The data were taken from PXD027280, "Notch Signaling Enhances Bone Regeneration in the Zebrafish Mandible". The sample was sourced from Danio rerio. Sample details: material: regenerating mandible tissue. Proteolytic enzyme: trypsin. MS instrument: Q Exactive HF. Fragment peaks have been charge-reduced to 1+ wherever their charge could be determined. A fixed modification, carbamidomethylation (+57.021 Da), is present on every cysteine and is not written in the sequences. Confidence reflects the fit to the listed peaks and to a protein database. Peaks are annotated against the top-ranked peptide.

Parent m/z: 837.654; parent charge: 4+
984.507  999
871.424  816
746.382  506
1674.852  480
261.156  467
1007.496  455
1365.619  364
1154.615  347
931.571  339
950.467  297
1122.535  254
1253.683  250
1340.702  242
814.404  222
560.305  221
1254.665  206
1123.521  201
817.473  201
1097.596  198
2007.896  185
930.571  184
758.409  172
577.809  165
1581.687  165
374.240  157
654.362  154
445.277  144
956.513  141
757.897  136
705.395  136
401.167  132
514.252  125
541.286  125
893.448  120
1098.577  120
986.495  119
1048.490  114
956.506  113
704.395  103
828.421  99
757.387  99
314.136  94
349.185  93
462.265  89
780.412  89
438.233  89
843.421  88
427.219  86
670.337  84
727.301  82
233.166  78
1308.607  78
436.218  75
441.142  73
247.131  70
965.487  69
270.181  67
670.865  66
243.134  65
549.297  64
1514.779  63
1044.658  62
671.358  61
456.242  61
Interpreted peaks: 243.134 int EL, 261.156 y3, 270.181 int LGV, 314.136 int PSE, 374.240 y4, 401.167 int SPSE, 427.219 int PSEL, 436.218 b8^2+, 438.233 y8-18^2+, 445.277 y5, 514.252 int PSELS, 541.286 b5, 549.297 b10^2+, 560.305 y6, 577.809 b11^2+, 654.362 b6, 670.865 b13^2+, 746.382 y7, 814.404 b7, 871.424 b8, 893.448 y8, 950.467 y9, 956.513 a9, 984.507 b9, 1007.496 y10, 1097.596 b10, 1122.535 y11, 1154.615 b11, 1253.683 b12, 1308.607 y13, 1340.702 b13, 1365.619 y14, 1581.687 y16, 2007.896 y20
Sequences that fit:
1) RGAQQLCGILGVSPSELSEGGEDGGFWDALGGK: 99%
Elemental formula: C143H223N41O50S; Calculated monoisotopic mass: 3346.5888 Da; From protein: Gelsolin (gsna, A0A8M9P366); Species: Danio rerio; Measured neutral mass: 3346.587 Da; Stretches of unproven order: R1-Q5, P14-L17, S18-E19, G21-E22, G31-K33